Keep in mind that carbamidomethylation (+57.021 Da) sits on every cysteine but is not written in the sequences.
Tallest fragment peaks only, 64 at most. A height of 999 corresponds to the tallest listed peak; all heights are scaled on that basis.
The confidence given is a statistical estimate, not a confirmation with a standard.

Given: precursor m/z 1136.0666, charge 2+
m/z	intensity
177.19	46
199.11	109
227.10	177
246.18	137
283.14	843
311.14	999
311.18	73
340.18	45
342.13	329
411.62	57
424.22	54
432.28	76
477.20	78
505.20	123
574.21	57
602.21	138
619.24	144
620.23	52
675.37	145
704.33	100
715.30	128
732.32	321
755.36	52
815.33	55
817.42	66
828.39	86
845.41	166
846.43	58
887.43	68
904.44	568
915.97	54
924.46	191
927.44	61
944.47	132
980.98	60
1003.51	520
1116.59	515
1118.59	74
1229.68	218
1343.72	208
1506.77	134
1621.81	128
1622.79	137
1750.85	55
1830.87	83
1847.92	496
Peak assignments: 311.14 -> b2 | 283.14 -> a2 | 904.44 -> y8 | 1003.51 -> y9 | 1116.59 -> y10 | 1847.92 -> y16 | 342.13 -> internal-PED | 732.32 -> internal-PEDYNL | 1229.68 -> y11 | 1343.72 -> y12 | 924.46 -> y16²⁺ | 227.10 -> internal-PE | 675.37 -> y6 | 619.24 -> internal-PEDYN | 246.18 -> y2 | 1506.77 -> y13 | 1621.81 -> y14 | 505.20 -> internal-PEDY | 199.11 -> internal-PE-CO | 1830.87 -> y16-NH3 | 432.28 -> y4 | 1750.85 -> y15 | 424.22 -> b3
Matches:
- YFIPEDYNLLVNDNESVVK - 0.99
Molecular formula: C104H155N23O34; Calculated monoisotopic mass: 2270.1107 Da; Bond coverage: 13 of 18; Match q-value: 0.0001; Observed mass: 2270.119 Da

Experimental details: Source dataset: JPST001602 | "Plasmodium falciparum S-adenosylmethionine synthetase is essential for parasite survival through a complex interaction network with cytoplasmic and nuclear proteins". Peptides were generated by digestion with trypsin. Method used for fragmentation: HCD.